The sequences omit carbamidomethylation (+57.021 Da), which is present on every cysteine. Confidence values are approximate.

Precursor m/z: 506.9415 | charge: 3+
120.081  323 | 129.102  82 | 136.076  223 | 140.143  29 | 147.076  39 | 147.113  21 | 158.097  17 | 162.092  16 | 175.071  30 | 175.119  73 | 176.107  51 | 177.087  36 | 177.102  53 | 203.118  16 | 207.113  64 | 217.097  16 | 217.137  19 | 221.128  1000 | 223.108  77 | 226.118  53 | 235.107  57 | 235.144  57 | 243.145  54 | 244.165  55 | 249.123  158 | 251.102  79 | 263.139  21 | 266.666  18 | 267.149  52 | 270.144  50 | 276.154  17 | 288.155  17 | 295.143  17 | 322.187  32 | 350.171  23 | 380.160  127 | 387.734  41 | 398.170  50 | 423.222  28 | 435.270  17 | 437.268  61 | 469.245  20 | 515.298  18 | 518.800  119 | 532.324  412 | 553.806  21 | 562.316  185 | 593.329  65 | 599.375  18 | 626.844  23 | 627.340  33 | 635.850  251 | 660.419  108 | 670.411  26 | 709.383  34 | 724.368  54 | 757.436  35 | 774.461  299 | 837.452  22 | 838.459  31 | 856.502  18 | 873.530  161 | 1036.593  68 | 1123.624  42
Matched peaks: y1 at 175.119, y2 at 322.187, y3 at 435.270, y4 at 532.324, y4++ at 266.666, y5 at 660.419, y6 at 774.461, y6++ at 387.734, y7 at 873.530, y7++ at 437.268, y8 at 1036.593, y8++ at 518.800, y9 at 1123.624, y9++ at 562.316, y10++ at 635.850, y11++ at 709.383, b2 at 249.123, y4-NH3 at 515.298, y6-NH3 at 757.436, y7-NH3 at 856.502, y9-NH3++ at 553.806, y10-H2O++ at 626.844, y10-NH3++ at 627.340, a2 at 221.128, int(FS-CO) at 207.113, int(FS-H2O) at 217.097, int(SY-CO) at 223.108, int(FS) at 235.107, int(YV-CO) at 235.144, int(NK) at 243.145, int(SY) at 251.102, int(YV) at 263.139, int(FF-CO) at 267.149, int(FF) at 295.143, int(SYV) at 350.171, int(FSY-H2O) at 380.160, int(FSY) at 398.170, imm F at 120.081, imm Y at 136.076
Hits:
1) TFFSYVNKPIFR [0.99]
Molecular formula: C75H107N17O17; Calculated mass: 1517.8031 Da; Precursor error: -0.3 ppm; Backbone bonds with an ion: 11 of 11; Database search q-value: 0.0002; Protein match: Multidrug resistance-associated protein/mitoxantrone resistance protein, ABC superfamily (A0A0F7SW77); Location: 278-289; Neutral mass: 1517.803 Da; Stretches of unproven order: none
Probable co-eluting peptide: SSLMGIFEK (2+), giving y1 at 147.113, b2 at 175.071, y2 at 276.154, b3 at 288.155, y3 at 423.222, y5 at 593.329, y6 at 724.368, y7 at 837.452

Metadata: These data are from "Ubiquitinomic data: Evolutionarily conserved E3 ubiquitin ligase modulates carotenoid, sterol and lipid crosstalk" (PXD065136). The sample was prepared from Phaffia rhodozyma. The sample: strain: CBS 6938; material: cells; time: 12 h culture; extract: K-ε-GG ubiquitin remnant peptide enrichment. The peptides result from digestion with trypsin. Spectra from Q Exactive HF-X, fragmentation method HCD.